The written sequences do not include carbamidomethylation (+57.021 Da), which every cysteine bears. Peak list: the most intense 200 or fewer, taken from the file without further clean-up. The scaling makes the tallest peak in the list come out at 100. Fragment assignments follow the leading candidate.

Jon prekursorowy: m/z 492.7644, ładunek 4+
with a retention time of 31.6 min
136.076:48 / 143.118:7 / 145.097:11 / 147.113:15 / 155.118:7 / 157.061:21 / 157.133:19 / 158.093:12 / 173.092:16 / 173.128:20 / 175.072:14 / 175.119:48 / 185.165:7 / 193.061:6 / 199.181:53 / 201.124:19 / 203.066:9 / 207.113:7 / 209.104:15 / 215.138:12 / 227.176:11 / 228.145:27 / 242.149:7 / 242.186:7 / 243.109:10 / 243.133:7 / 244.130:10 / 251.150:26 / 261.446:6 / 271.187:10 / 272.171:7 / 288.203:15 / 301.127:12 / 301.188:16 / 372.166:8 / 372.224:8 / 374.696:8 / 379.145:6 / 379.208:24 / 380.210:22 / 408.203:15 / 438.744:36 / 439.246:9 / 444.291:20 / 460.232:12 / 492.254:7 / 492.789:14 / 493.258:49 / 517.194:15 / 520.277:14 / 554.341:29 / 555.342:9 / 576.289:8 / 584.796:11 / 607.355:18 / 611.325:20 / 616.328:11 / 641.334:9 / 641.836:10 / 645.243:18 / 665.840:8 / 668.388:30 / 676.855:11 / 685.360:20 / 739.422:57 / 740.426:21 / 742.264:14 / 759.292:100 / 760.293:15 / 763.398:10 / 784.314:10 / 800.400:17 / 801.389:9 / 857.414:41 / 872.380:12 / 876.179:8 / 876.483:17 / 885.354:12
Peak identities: 147.113 y1 +K, 301.188 y3 +PG, 554.341 y5 +PR, 668.388 y6 +N, 739.422 y7 +A, 876.483 y8 +H, 438.744 y8²⁺, 520.277 y9²⁺ +Y, 584.796 y10²⁺ +E, 641.334 y11²⁺ +L, 676.855 y12²⁺ +A, 203.066 b2 +SD, 616.328 b6, 576.289 y10-NH3²⁺, 175.072 a2, 244.130 internal-TAA, 372.166 internal-YHA, 372.224 internal-KTAA, 136.076 imm(Y), 439.246 y8²⁺ 13C, 555.342 y5 13C, 641.836 y11²⁺ 13C, 740.426 y7 13C
Candidates, best first:
1. SDLKTAALEYHANPRPGK 0.99
Molecular formula: C86H138N26O27
Mass error: +3.1 ppm
Explained intensity: 30%
Bonds covered: 11 of 17
Measured neutral mass: 1967.028 Da

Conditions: Protein cleavage by trypsin. Fragmentation was carried out by HCD, with Q Exactive as the instrument.